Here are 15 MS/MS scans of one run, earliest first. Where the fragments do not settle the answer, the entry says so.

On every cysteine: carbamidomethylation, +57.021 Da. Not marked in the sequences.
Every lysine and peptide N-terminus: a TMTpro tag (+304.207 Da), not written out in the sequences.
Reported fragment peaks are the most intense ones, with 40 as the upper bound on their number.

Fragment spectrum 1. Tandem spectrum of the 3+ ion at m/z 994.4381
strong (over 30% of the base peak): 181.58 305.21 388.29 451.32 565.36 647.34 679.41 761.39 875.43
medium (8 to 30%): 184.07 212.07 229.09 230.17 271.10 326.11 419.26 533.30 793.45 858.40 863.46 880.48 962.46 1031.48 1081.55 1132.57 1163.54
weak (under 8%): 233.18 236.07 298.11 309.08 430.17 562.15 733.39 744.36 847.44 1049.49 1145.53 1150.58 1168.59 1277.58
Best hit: NNNNNSSNNNNNNS[Phospho]SNSNNNK
Estimated confidence: 0.90
Alternatives: NNNNNSSNNNNNNSS[Phospho]NSNNNK - 0.10
Localization is not certain.
Identified fragments (first sequence): 451.32 = y(1), 565.36 = y(2), 679.41 = y(3), 793.45 = y(4), 880.48 = y(5), 1081.55 = y(7), 419.26 = b(1), 533.30 = b(2), 647.34 = b(3), 761.39 = b(4), 875.43 = b(5), 962.46 = b(6), 1049.49 = b(7), 1163.54 = b(8), 1277.58 = b(9), 863.46 = y(5)-NH3, 1150.58 = y(8)-H3PO4, 744.36 = b(4)-NH3, 858.40 = b(5)-NH3, 1031.48 = b(7)-H2O, 1145.53 = b(8)-H2O, 733.39 = a(4), 847.44 = a(5), 229.09 = internal NN, 430.17 = internal NNNS, 305.21 = whole tag

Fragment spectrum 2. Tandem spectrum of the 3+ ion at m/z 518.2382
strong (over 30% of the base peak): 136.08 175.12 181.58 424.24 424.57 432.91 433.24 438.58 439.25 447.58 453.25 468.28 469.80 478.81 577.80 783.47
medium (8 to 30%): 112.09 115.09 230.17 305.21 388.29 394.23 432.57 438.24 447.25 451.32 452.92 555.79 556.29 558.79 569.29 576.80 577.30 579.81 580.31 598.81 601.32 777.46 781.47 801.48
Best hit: YYRS[Phospho]TS[Phospho]RR
Estimated confidence: 0.40
Alternatives: YYRS[Phospho]T[Phospho]SRR - 0.15; YYRST[Phospho]S[Phospho]RR - 0.10; YY[Phospho]RSTS[Phospho]RR - 0.05
Localization is not certain.
Identified fragments (first sequence): 175.12 = y(1), 468.28 = b(1), 394.23 = b(3)++, 112.09 = R-NH3 immonium, 136.08 = Y immonium, 305.21 = whole tag

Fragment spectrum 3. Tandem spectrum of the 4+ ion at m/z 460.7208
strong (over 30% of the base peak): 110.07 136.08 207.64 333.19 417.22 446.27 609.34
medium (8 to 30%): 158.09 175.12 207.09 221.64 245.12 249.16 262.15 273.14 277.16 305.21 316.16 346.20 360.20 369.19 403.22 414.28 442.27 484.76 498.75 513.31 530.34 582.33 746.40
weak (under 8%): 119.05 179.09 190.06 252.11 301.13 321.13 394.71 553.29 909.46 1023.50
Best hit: HAS[Phospho]HNYHYLASR
Estimated confidence: 0.99
Alternatives: -
Identified fragments: 175.12 = y(1), 262.15 = y(2), 333.19 = y(3), 446.27 = y(4), 609.34 = y(5), 746.40 = y(6), 909.46 = y(7), 1023.50 = y(8), 442.27 = b(1), 221.64 = b(1)++, 513.31 = b(2), 158.09 = y(1)-NH3, 245.12 = y(2)-NH3, 316.16 = y(3)-NH3, 582.33 = b(3)-H3PO4, 360.20 = b(4)-H3PO4++, 417.22 = b(5)-H3PO4++, 498.75 = b(6)-H3PO4++, 414.28 = a(1), 249.16 = internal YL-CO, 252.11 = internal HN, 273.14 = internal YH-CO, 277.16 = internal YL, 301.13 = internal YH, 110.07 = H immonium, 136.08 = Y immonium, 305.21 = whole tag

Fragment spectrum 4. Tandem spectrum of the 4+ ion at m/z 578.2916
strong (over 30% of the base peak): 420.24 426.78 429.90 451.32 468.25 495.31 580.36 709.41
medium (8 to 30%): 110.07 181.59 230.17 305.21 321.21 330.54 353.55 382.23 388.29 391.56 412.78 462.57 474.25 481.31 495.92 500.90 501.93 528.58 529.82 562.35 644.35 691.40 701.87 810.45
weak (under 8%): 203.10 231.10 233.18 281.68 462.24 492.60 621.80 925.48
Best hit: DKHS[Phospho]NDDTEEK
Estimated confidence: 0.99
Alternatives: -
Identified fragments: 451.32 = y(1), 580.36 = y(2), 709.41 = y(3), 810.45 = y(4), 925.48 = y(5), 420.24 = b(1), 426.78 = b(2)++, 495.31 = b(3)++, 330.54 = b(3)+++, 462.57 = b(6)+++, 500.90 = b(7)+++, 562.35 = y(2)-H2O, 281.68 = y(2)-H2O++, 691.40 = y(3)-H2O, 529.82 = b(4)-H3PO4++, 644.35 = b(6)-H3PO4++, 701.87 = b(7)-H3PO4++, 203.10 = internal TE-CO, 231.10 = internal TE, 110.07 = H immonium, 305.21 = whole tag

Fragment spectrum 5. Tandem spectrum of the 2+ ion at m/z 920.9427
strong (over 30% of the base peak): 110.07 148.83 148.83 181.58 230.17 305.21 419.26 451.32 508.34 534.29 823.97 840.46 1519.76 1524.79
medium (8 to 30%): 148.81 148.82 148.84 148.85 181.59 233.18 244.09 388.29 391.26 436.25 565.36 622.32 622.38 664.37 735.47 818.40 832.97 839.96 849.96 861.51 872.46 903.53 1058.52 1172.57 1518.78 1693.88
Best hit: NDSM[Oxidation]NGS[Phospho]INGK
Estimated confidence: 0.85
Alternatives: NDS[Phospho]M[Oxidation]NGSINGK - 0.15
Localization is not certain.
Identified fragments (first sequence): 451.32 = y(1), 508.34 = y(2), 622.38 = y(3), 735.47 = y(4), 419.26 = b(1), 534.29 = b(2), 861.51 = y(6)-H3PO4, 818.40 = b(5)-CH4SO, 391.26 = a(1), 305.21 = whole tag

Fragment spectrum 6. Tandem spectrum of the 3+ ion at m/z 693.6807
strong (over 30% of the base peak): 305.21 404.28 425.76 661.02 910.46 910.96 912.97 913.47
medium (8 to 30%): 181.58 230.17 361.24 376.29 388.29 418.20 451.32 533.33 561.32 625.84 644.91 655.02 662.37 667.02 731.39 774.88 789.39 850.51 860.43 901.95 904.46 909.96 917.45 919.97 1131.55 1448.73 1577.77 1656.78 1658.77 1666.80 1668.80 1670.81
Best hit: VEES[Phospho]EGVDENRK
Estimated confidence: 0.99
Alternatives: -
Identified fragments: 451.32 = y(1), 361.24 = y(3)++, 850.51 = y(4), 425.76 = y(4)++, 561.32 = y(7)++, 625.84 = y(8)++, 404.28 = b(1), 533.33 = b(2), 662.37 = b(3), 1448.73 = y(10)-H3PO4, 1577.77 = y(11)-H3PO4, 789.39 = y(11)-H3PO4++, 731.39 = b(4)-H3PO4, 860.43 = b(5)-H3PO4, 917.45 = b(6)-H3PO4, 1131.55 = b(8)-H3PO4, 376.29 = a(1), 661.02 = precursor-H3PO4+++, 305.21 = whole tag

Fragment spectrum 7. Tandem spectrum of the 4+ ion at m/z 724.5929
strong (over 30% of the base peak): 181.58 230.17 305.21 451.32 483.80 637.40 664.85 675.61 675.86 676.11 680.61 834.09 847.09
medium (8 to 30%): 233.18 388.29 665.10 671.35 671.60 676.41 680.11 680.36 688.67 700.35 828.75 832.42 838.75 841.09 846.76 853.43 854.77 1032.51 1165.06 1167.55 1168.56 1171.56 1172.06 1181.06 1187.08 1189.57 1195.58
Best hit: KNDNTS[Phospho]ERDNS[Phospho]NDWK
Estimated confidence: 0.30
Alternatives: KNDNT[Phospho]S[Phospho]ERDNSNDWK - 0.15; KNDNT[Phospho]SERDNS[Phospho]NDWK - 0.15
Localization is not certain.
Identified fragments (first sequence): 451.32 = y(1), 637.40 = y(2), 483.80 = b(3)++, 305.21 = whole tag

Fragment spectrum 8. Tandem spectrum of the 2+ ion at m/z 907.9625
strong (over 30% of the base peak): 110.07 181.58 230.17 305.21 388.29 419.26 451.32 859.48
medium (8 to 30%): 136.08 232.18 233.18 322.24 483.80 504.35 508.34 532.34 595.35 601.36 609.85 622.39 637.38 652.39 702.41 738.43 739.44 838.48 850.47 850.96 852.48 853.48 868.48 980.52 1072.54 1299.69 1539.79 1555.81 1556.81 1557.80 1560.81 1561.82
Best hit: NLS[Phospho]TYNTEGK
Estimated confidence: 0.90
Alternatives: NLST[Phospho]YNTEGK - 0.10
Localization is not certain.
Identified fragments (first sequence): 451.32 = y(1), 508.34 = y(2), 637.38 = y(3), 738.43 = y(4), 852.48 = y(5), 419.26 = b(1), 532.34 = b(2), 601.36 = b(3)-H3PO4, 702.41 = b(4)-H3PO4, 504.35 = a(2), 136.08 = Y immonium, 305.21 = whole tag

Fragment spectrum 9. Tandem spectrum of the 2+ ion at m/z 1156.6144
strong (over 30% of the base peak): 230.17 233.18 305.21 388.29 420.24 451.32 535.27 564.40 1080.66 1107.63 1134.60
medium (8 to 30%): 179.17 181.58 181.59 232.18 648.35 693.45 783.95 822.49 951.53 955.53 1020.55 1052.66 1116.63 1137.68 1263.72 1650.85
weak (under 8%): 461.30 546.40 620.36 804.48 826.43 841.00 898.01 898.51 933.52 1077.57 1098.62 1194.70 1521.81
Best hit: DDIKGGS[Phospho]EEEIK
Estimated confidence: 0.99
Alternatives: -
Identified fragments: 451.32 = y(1), 564.40 = y(2), 693.45 = y(3), 822.49 = y(4), 951.53 = y(5), 420.24 = b(1), 535.27 = b(2), 648.35 = b(3), 1080.66 = b(4), 1137.68 = b(5), 1194.70 = b(6), 546.40 = y(2)-H2O, 804.48 = y(4)-H2O, 933.52 = y(5)-H2O, 1020.55 = y(6)-H3PO4, 1077.57 = y(7)-H3PO4, 1134.60 = y(8)-H3PO4, 783.95 = y(9)-H3PO4++, 898.01 = y(11)-H3PO4++, 1263.72 = b(7)-H3PO4, 1521.81 = b(9)-H3PO4, 1650.85 = b(10)-H3PO4, 620.36 = a(3), 1052.66 = a(4), 1107.63 = precursor-H3PO4++, 305.21 = whole tag, 898.51 = y(11)-H3PO4++ 13C

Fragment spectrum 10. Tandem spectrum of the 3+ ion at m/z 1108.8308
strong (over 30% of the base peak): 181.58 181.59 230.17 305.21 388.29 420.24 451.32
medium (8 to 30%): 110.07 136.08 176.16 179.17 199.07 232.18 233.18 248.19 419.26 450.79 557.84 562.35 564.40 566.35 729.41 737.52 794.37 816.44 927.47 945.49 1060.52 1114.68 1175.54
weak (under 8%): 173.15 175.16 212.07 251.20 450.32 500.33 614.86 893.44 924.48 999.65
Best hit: KYVDNT[Phospho]NEDS[Phospho]NTDDESYDK
Estimated confidence: 0.40
Alternatives: KYVDNTNEDS[Phospho]NT[Phospho]DDESYDK - 0.40; KYVDNT[Phospho]NEDSNT[Phospho]DDESYDK - 0.15
Localization is not certain.
Identified fragments (first sequence): 451.32 = y(1), 566.35 = y(2), 729.41 = y(3), 816.44 = y(4), 945.49 = y(5), 1060.52 = y(6), 1175.54 = y(7), 737.52 = b(1), 450.79 = b(2)++, 999.65 = b(3), 500.33 = b(3)++, 1114.68 = b(4), 557.84 = b(4)++, 614.86 = b(5)++, 927.47 = y(5)-H2O, 136.08 = Y immonium, 305.21 = whole tag

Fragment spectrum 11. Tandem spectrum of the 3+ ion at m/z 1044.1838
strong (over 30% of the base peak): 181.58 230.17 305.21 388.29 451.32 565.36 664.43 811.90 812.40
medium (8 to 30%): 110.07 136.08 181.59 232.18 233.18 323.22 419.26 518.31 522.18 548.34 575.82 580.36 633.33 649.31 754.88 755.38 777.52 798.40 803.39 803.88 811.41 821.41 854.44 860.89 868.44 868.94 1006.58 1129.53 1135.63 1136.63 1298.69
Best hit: NKS[Phospho]DDDQNNIYENDIVNK
Estimated confidence: 0.99
Alternatives: -
Identified fragments: 451.32 = y(1), 565.36 = y(2), 664.43 = y(3), 777.52 = y(4), 1006.58 = y(6), 1135.63 = y(7), 1298.69 = y(8), 419.26 = b(1), 548.34 = y(2)-NH3, 518.31 = b(4)-H3PO4++, 575.82 = b(5)-H3PO4++, 633.33 = b(6)-H3PO4++, 811.41 = b(9)-H3PO4++, 522.18 = internal YEND, 136.08 = Y immonium, 305.21 = whole tag, 1136.63 = y(7) 13C

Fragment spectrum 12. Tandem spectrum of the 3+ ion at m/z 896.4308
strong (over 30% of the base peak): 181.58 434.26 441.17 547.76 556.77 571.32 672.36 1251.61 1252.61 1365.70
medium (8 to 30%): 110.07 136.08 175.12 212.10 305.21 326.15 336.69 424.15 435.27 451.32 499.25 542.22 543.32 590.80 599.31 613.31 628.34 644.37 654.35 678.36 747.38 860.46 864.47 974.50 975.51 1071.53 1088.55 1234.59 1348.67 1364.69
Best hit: EHTPNNDILYNNIS[Phospho]NEFIR
Estimated confidence: 0.99
Alternatives: -
Identified fragments: 175.12 = y(1), 435.27 = y(3), 678.36 = y(5), 434.26 = b(1), 571.32 = b(2), 672.36 = b(3), 336.69 = b(3)++, 499.25 = b(6)++, 556.77 = b(7)++, 613.31 = b(8)++, 747.38 = y(6)-H3PO4, 860.46 = y(7)-H3PO4, 974.50 = y(8)-H3PO4, 1088.55 = y(9)-H3PO4, 1251.61 = y(10)-H3PO4, 1364.69 = y(11)-H3PO4, 654.35 = b(3)-H2O, 547.76 = b(7)-H2O++, 543.32 = a(2), 644.37 = a(3), 212.10 = internal PN, 326.15 = internal PNN, 441.17 = internal PNND, 110.07 = H immonium, 136.08 = Y immonium, 305.21 = whole tag, 975.51 = y(8)-H3PO4 13C, 1252.61 = y(10)-H3PO4 13C, 1365.70 = y(11)-H3PO4 13C

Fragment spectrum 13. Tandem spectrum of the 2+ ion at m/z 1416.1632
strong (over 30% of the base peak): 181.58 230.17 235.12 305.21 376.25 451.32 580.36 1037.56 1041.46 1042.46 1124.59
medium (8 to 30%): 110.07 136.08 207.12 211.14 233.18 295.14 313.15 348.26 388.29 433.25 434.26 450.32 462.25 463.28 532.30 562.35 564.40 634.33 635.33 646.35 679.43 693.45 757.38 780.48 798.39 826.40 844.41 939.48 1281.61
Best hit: ASS[Phospho]NES[Phospho]LNNNLVSPCTVEK
Estimated confidence: 0.75
Alternatives: ASS[Phospho]NESLNNNLVS[Phospho]PCTVEK - 0.15; ASSNES[Phospho]LNNNLVS[Phospho]PCTVEK - 0.10
Localization is not certain.
Identified fragments (first sequence): 451.32 = y(1), 580.36 = y(2), 679.43 = y(3), 780.48 = y(4), 1037.56 = y(6), 1124.59 = y(7), 376.25 = b(1), 463.28 = b(2), 562.35 = y(2)-H2O, 532.30 = b(3)-H3PO4, 646.35 = b(4)-H3PO4, 348.26 = a(1), 305.21 = whole tag

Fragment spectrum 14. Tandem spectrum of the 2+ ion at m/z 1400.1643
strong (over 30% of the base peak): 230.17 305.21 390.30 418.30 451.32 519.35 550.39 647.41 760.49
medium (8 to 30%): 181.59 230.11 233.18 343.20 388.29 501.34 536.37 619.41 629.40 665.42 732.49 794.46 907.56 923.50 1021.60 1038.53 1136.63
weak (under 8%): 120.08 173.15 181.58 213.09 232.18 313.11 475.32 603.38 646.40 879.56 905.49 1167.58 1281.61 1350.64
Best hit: ITQLFNDTNS[Phospho]NEDEEDVK
Estimated confidence: 0.80
Alternatives: ITQLFNDT[Phospho]NSNEDEEDVK - 0.20
Localization is not certain.
Identified fragments (first sequence): 451.32 = y(1), 550.39 = y(2), 665.42 = y(3), 794.46 = y(4), 923.50 = y(5), 1038.53 = y(6), 1167.58 = y(7), 1281.61 = y(8), 418.30 = b(1), 519.35 = b(2), 647.41 = b(3), 760.49 = b(4), 907.56 = b(5), 1021.60 = b(6), 1136.63 = b(7), 905.49 = y(5)-H2O, 1350.64 = y(9)-H3PO4, 501.34 = b(2)-H2O, 629.40 = b(3)-H2O, 390.30 = a(1), 619.41 = a(3), 732.49 = a(4), 879.56 = a(5), 230.11 = internal TQ, 343.20 = internal TQL, 120.08 = F immonium, 305.21 = whole tag

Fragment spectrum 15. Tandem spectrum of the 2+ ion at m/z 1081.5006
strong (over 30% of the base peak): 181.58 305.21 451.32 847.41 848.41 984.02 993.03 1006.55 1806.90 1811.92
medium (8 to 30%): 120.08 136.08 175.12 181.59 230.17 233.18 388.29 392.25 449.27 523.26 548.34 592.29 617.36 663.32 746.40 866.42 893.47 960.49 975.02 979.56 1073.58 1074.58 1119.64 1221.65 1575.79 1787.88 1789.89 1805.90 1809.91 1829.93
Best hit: SGVS[Phospho]EFLLPSAS[Phospho]QYGR
Estimated confidence: 0.95
Alternatives: -
Identified fragments: 175.12 = y(1), 523.26 = y(4), 392.25 = b(1), 449.27 = b(2), 548.34 = b(3), 592.29 = y(5)-H3PO4, 663.32 = y(6)-H3PO4, 847.41 = y(8)-H3PO4, 960.49 = y(9)-H3PO4, 1073.58 = y(10)-H3PO4, 617.36 = b(4)-H3PO4, 746.40 = b(5)-H3PO4, 893.47 = b(6)-H3PO4, 1006.55 = b(7)-H3PO4, 1119.64 = b(8)-H3PO4, 120.08 = F immonium, 136.08 = Y immonium, 305.21 = whole tag, 1074.58 = y(10)-H3PO4 13C

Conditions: The sample was obtained from Plasmodium falciparum 3D7. The sample: strain: 3D7; material: schizonts; treatment: compound 2 for 2 h then washout for 15 min; extract: phosphopeptides (SMOAC TiO2 and Fe-NTA), high pH reversed-phase fraction; tmt mix: PKG-GFP control, pkg T695A and pkg T695E lines (rapamycin treated), 3 biological x 2 technical replicates; fraction: 4. Protease: trypsin. Instrument and fragmentation method: Orbitrap Eclipse, HCD.